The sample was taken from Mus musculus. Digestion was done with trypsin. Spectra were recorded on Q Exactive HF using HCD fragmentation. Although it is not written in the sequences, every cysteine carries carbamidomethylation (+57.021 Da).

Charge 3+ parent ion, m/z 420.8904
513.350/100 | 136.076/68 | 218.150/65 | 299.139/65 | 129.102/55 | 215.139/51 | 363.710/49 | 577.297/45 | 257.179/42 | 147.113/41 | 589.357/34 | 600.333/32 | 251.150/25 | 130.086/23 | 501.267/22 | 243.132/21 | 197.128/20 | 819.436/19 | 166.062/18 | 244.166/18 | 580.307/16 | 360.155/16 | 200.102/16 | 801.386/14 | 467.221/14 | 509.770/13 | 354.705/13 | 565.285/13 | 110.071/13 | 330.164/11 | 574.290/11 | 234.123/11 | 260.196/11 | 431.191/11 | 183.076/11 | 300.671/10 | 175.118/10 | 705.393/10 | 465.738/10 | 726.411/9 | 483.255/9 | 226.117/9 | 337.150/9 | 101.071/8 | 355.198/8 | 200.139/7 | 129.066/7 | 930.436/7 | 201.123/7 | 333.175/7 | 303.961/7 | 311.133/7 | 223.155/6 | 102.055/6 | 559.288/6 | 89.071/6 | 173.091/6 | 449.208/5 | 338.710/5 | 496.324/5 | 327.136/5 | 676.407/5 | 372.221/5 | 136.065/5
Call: IEAQNKPFDAK (almost certain)
Formula: C56H89N15O18
Theoretical neutral mass: 1259.6510 Da
Error: -1.3 ppm
Share of listed intensity explained: 37%
Order not shown by the fragments: A3-Q4, P7-F8
What each peak is: 218.15 = y2 | 129.10 = y1-H2O | 215.14 = a2 | 577.30 = y5 | 147.11 = y1 | 130.09 = y1-NH3 | 243.13 = b2 | 819.44 = y7 | 360.16 = int PFD | 509.77 = y9++ | 565.29 = y10-H2O++ | 574.29 = y10++ | 431.19 = int PFDA | 705.39 = y6 | 465.74 = y8-NH3++ | 101.07 = Q immonium | 200.14 = y2-H2O | 201.12 = y2-NH3 | 333.18 = y3 | 102.06 = E immonium | 559.29 = y5-H2O